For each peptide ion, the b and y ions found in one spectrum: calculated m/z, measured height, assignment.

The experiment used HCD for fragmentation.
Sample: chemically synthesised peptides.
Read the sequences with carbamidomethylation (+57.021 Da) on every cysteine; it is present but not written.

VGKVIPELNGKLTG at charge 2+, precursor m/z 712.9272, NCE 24
177.087,2 y2;285.192,18 b3;290.171,2 y3;384.261,36 b4;475.287,4 y5
497.345,89 b5;568.345,6 b11(2+);589.330,4 y6;594.397,2 b6;624.887,30 b12(2+)
634.882,8 y12(2+);663.393,7 y13(2+);675.411,22 b13(2+);702.414,4 y7;723.440,3 b7
831.457,2 y8;836.524,3 b8;928.510,100 y9;950.567,3 b9;1007.588,2 b10
1041.594,20 y10;1135.683,5 b11;1140.662,8 y11

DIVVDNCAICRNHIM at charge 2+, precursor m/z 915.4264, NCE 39
150.058,3 y1;229.118,100 b2;263.142,3 y2;328.187,41 b3;400.201,5 y3
427.255,3 b4;514.244,2 y4;670.345,7 y5;784.359,1 b13(2+);816.356,1 b7
830.376,12 y6;943.460,8 y7;1014.497,11 y8;1174.528,6 y9;1288.571,12 y10
1403.598,10 y11;1430.651,2 b12;1502.666,4 y12

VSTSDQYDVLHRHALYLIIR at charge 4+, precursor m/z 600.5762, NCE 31
175.119,23 y1;187.108,45 b2;288.203,6 y2;401.287,8 y3;468.958,1 y11(3+)
499.811,7 y8(2+);501.981,7 y12(3+);514.371,13 y4;577.861,31 y9(2+);594.677,11 y14(3+)
637.363,19 y15(3+);646.391,63 y10(2+);675.706,33 y16(3+);677.434,28 y5;702.933,59 y11(2+)
704.716,75 y17(3+);738.399,88 y18(3+);752.467,66 y12(2+);767.410,86 y19(3+);790.519,28 y6
809.981,96 y13(2+);861.556,13 y7;891.512,100 y14(2+);955.542,36 y15(2+);998.615,13 y8
1013.055,37 y16(2+);1056.571,49 y17(2+)

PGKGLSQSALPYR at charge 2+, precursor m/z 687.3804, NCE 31
155.081,8 b2;175.119,31 y1;283.176,49 b3;338.182,4 y2;340.198,22 b4
435.235,68 y3;453.282,33 b5;540.314,10 b6;548.319,19 y4;610.343,68 y11(2+)
619.356,16 y5;638.854,59 y12(2+);668.373,11 b7;706.388,41 y6;755.405,4 b8
826.442,10 b9;834.447,31 y7;921.479,91 y8;939.526,30 b10;1034.563,26 y9
1091.584,100 y10;1199.642,4 b12;1219.679,3 y11;1276.701,9 y12

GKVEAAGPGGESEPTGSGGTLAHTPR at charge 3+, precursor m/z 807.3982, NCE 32
175.119,9 y1;186.124,41 b2;255.643,8 y4(2+);272.172,44 y2;285.192,22 b3
291.161,3 y5(2+);347.703,5 y6(2+);373.219,36 y3;398.227,4 y7(2+);414.235,17 b4
426.738,6 y8(2+);455.249,9 y9(2+);477.238,2 b11(2+);485.272,20 b5;498.765,11 y10(2+)
510.278,41 y4;520.754,3 b12(2+);527.275,22 y11(2+);556.309,33 b6;577.799,9 y12(2+)
581.315,43 y5;613.330,24 b7;626.326,100 y13(2+);633.802,2 b14(2+);690.847,3 y14(2+)
694.399,22 y6;710.383,3 b8;712.836,2 b16(2+);734.363,7 y15(2+);767.405,5 b9
795.447,11 y7;798.884,3 y16(2+);813.374,1 b19(2+);824.426,8 b10;827.395,4 y17(2+)
852.469,22 y8;855.906,6 y18(2+);863.898,1 b20(2+);904.432,45 y19(2+);909.490,46 y9
920.440,2 b21(2+);932.943,49 y20(2+);953.469,15 b11;968.461,23 y21(2+);996.522,27 y10
1003.980,20 y22(2+);1024.488,4 b23(2+);1040.501,11 b12;1053.544,54 y11;1068.501,12 y23(2+)
1123.538,2 b25(2+);1154.591,28 y12;1169.543,48 b13;1251.644,89 y13;1367.644,2 b15
1380.687,6 y14;1424.665,2 b16;1467.719,8 y15;1910.909,1 b22

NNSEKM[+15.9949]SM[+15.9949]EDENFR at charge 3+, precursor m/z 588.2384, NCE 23
175.119,9 y1;322.187,7 y2;360.653,5 b6(2+);405.175,5 y6(2+);436.230,23 y3
477.686,24 b8(2+);478.693,27 y7(2+);522.209,39 y8(2+);542.208,21 b9(2+);565.273,44 y4
573.263,9 b5;595.726,44 y9(2+);599.721,18 b10(2+);664.242,5 b11(2+);680.300,81 y5
720.298,15 b6;807.330,11 b7;809.342,100 y6;824.833,97 y13(2+);956.378,8 y7
1043.410,14 y8

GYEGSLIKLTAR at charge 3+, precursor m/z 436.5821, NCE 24
221.092,10 b2;294.695,2 y5(2+);347.204,3 y3;351.237,1 y6(2+);407.779,2 y7(2+)
451.295,3 y8(2+);460.288,6 y4;479.806,33 y9(2+);544.327,100 y10(2+);588.383,9 y5
701.467,4 y6

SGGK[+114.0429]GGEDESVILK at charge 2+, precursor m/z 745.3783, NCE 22
147.113,15 y1;260.197,22 y2;373.281,15 y3;444.220,56 b4;501.242,16 b5
559.241,6 b11(2+);559.381,8 y5;615.784,5 b12(2+);644.841,28 y11(2+);672.326,4 b13(2+)
673.352,49 y12(2+);687.306,9 b7;701.862,9 y13(2+);802.333,8 b8;803.451,12 y7
931.375,5 b9;932.494,7 y8;989.515,23 y9;1018.407,5 b10;1046.536,100 y10
1117.476,22 b11;1230.560,29 b12;1343.644,18 b13

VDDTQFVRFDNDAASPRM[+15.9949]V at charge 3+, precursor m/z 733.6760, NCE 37
118.086,3 y1;215.103,100 b2;259.641,10 y4(2+);265.122,8 y2;330.130,66 b3
421.223,8 y3;431.177,31 b4;518.276,62 y4;559.236,7 b5;605.308,56 y5
676.345,57 y6;697.828,26 y12(2+);706.304,5 b6;747.382,82 y7;820.896,34 y14(2+)
862.409,23 y8;884.925,15 y15(2+);935.449,15 y16(2+);961.474,87 b8;976.452,20 y9
992.963,15 y17(2+);1050.476,11 y18(2+);1091.479,8 y10;1223.569,8 b10;1238.547,33 y11

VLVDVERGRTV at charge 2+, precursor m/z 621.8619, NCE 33
213.160,22 b2;219.134,1 y2;294.682,7 y5(2+);312.228,1 b3;359.204,6 y6(2+)
408.738,35 y7(2+);427.255,3 b4;432.257,4 y4;466.251,3 y8(2+);512.799,10 b9(2+)
515.786,4 y9(2+);563.322,4 b10(2+);572.328,100 y10(2+);588.358,4 y5;717.400,1 y6
811.467,1 b7;931.496,3 y8;1030.564,2 y9

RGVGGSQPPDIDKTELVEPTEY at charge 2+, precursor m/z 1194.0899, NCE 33
182.081,2 y1;311.124,6 y2;313.198,4 b3;370.220,2 b4;412.171,7 y3
427.241,2 b5;509.224,54 y4;514.273,10 b6;638.267,6 y5;642.332,100 b7
654.339,2 b13(2+);704.863,8 b14(2+);718.861,1 y12(2+);739.385,11 b8;769.384,23 b15(2+)
824.901,3 y14(2+);825.926,9 b16(2+);875.460,4 b17(2+);939.981,11 b18(2+);951.464,52 b10
988.508,2 b19(2+);1039.032,1 b20(2+);1064.548,20 b11;1103.553,4 b21(2+);1179.575,38 b12
1208.604,2 y10;1307.670,8 b13;1408.718,2 b14;1436.716,2 y12;1537.760,6 b15
1650.845,5 b16;1745.848,2 y15;1749.913,8 b17;1878.956,12 b18

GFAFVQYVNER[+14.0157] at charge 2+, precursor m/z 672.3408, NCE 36
189.135,26 y1;205.097,81 b2;276.134,81 b3;318.177,8 y2;423.203,8 b4
432.220,17 y3;531.289,27 y4;694.352,68 y5;822.410,100 y6;921.479,74 y7
1068.547,28 y8;1139.584,13 y9

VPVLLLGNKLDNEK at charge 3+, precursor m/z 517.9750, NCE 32
147.113,9 y1;197.128,51 b2;276.155,2 y2;296.197,4 b3;373.706,4 y6(2+)
390.198,13 y3;409.281,4 b4;430.727,2 y7(2+);459.238,9 y8(2+);505.225,14 y4
515.780,29 y9(2+);522.365,2 b5;572.322,38 y10(2+);618.309,25 y5;628.864,100 y11(2+)
678.398,49 y12(2+);726.925,46 y13(2+);746.404,5 y6;860.447,6 y7;917.469,38 y8
1030.553,27 y9;1143.637,12 y10;1256.721,5 y11